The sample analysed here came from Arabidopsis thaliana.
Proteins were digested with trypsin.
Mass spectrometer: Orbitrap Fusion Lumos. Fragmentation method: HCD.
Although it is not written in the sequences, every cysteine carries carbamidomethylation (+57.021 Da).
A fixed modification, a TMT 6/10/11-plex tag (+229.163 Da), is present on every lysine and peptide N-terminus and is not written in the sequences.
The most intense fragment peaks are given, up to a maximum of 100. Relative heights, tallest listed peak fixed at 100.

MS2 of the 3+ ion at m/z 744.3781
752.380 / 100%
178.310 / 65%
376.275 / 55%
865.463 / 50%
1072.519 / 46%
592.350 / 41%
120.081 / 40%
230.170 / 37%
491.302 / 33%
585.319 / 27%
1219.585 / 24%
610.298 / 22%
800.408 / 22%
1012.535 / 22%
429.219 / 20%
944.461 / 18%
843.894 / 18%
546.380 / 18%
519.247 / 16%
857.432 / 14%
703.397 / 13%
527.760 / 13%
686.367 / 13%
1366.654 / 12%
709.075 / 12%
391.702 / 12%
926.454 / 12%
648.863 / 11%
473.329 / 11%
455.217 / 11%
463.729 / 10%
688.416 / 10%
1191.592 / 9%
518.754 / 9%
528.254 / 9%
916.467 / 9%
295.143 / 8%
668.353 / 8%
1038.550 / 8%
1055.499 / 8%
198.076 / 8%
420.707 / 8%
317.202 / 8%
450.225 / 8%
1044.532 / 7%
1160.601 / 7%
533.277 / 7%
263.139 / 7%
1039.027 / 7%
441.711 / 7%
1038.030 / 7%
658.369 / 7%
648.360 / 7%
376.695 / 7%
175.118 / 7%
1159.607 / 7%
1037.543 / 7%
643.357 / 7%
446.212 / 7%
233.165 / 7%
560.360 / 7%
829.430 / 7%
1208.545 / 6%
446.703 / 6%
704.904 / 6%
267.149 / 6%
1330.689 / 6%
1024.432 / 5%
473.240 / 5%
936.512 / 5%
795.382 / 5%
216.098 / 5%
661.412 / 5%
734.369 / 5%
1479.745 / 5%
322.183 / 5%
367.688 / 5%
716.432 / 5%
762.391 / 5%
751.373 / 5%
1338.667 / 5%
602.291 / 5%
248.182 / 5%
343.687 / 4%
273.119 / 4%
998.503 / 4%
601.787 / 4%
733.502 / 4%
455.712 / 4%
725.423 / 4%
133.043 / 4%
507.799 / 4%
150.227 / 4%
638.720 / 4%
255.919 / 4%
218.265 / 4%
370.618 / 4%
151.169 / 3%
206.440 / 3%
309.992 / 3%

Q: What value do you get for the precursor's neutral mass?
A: Multiplying (m/z − 1.00728) by 3 gives a neutral mass of 2230.112 Da.

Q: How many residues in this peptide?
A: Length: 16 residues.

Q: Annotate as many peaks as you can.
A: 376.28: y1 | 491.30: y2 | 592.35: y3 | 752.38: y4 | 376.70: y4++ | 865.46: y5 | 1012.54: y6 | 1159.61: y7 | 317.20: b1 | 585.32: b4 | 686.37: b5 | 800.41: b6 | 857.43: b7 | 944.46: b8 | 1072.52: b9 | 1219.59: b10 | 1366.65: b11 | 1479.75: b12 | 734.37: y4-H2O | 367.69: y4-H2O++ | 668.35: b5-H2O | 926.45: b8-H2O | 1055.50: b9-NH3 | 658.37: a5 | 829.43: a7 | 916.47: a8 | 1044.53: a9 | 1191.59: a10 | 1338.67: a11 | 216.10: internal NT | 267.15: internal FF-CO | 273.12: internal TNG | 295.14: internal FF | 120.08: immonium F | 133.04: immonium C(cam) | 230.17: whole tag | 1160.60: y7 isotope

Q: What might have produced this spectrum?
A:
1) SGPNTNGSQFFICTDK: 99%

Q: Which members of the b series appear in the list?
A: b1, b4, b5, b6, b7, b8, b9, b10, b11 and b12.

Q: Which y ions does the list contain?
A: y1, y2, y3, y4, y5, y6 and y7.

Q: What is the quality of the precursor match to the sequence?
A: Against the calculated m/z of 744.3771, the error is +1.4 ppm.